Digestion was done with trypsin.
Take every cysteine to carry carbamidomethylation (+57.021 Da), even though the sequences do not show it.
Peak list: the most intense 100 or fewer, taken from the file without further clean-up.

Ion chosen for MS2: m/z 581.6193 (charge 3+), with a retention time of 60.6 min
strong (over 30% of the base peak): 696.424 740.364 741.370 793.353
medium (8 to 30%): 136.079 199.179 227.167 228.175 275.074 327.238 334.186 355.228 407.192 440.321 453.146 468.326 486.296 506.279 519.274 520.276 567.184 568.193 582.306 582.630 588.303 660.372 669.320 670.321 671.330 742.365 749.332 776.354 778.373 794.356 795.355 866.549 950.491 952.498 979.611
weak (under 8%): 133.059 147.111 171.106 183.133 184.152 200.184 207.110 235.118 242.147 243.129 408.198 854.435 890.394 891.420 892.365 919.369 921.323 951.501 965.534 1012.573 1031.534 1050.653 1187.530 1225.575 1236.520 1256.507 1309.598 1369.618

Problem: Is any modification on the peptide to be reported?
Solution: No.

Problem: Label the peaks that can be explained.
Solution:
y1+: 147.111
y3+: 407.192
y5+: 669.320
y6+: 740.364
y8+: 950.491
b4+: 519.274
b6+: 793.353
b7+: 890.394
a2+: 199.179
YECN internal: 567.184
y3+ M+1: 408.198
b6+ M+1: 794.356
b6+ M+2: 795.355
y8+ M+1: 951.501

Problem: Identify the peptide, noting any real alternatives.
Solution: LLYECNPIAYVMEK (0.99)